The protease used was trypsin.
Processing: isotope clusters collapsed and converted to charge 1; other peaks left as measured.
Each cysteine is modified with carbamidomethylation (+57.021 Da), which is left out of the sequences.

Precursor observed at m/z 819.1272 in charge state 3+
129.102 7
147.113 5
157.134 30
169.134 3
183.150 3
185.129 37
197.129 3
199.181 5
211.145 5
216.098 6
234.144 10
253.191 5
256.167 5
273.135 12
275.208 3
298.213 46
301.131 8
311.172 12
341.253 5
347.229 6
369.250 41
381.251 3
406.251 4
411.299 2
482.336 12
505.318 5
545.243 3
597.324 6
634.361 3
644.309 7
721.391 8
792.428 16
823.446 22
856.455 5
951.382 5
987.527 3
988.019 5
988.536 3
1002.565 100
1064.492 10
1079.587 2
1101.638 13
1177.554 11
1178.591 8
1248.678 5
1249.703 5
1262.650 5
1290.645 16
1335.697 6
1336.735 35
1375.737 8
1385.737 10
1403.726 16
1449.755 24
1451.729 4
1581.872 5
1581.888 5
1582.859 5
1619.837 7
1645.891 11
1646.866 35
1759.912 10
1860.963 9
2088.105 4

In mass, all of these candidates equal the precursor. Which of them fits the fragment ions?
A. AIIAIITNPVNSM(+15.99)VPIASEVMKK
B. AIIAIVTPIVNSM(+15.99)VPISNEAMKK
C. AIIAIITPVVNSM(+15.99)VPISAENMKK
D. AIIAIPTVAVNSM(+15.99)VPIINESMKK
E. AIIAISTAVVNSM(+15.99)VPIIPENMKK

Selected: A, AIIAIITNPVNSM(+15.99)VPIASEVMKK. Counting the matched b and y ions gives 22 for A, 9 for B, 11 for C, 9 for D and 9 for E.

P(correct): 0.99
What each peak is: y1 at 147.11; y2 at 275.21; y3 at 406.25; y4 at 505.32; y5 at 634.36; y6 at 721.39; y7 at 792.43; y9 at 1002.57; y10 at 1101.64; y11 at 1248.68; y12 at 1335.70; y13 at 1449.76; y15 at 1645.89; y15++ at 823.45; y16 at 1759.91; y17 at 1860.96; y18++ at 987.53; y20++ at 1079.59; b2 at 185.13; b3 at 298.21; b4 at 369.25; b5 at 482.34; y1-H2O at 129.10; y15-CH4SO at 1581.87; b13-H2O at 1336.74; a2 at 157.13; a4 at 341.25; internal PV-CO at 169.13; internal PI-CO at 183.15; internal PV at 197.13; internal PI at 211.15; internal TN at 216.10; internal NPV at 311.17; internal VPIA at 381.25; internal IIAI at 411.30; internal PVNSM(+15.99) at 545.24; internal PIASEV at 597.32; internal PVNSM(+15.99)V at 644.31